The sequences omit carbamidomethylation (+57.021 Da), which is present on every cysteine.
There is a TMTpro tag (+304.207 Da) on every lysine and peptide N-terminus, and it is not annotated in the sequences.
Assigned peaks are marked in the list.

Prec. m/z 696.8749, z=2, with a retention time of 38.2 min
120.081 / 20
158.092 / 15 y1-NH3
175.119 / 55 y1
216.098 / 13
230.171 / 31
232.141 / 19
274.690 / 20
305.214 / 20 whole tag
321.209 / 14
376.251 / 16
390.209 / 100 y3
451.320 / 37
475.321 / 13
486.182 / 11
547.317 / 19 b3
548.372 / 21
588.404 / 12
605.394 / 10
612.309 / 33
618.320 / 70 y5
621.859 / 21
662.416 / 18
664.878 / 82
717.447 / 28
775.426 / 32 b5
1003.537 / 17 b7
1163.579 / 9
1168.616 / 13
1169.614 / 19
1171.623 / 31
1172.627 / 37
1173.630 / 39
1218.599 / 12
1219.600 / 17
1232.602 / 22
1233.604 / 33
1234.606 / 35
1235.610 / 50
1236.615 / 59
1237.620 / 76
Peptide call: GANIDLDSQR
Probability correct: 0.55
Other candidates: none close

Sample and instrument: Sample organism: Arabidopsis thaliana. Proteins were subjected to digestion with trypsin. Instrument: Q Exactive HF (fragmentation by HCD).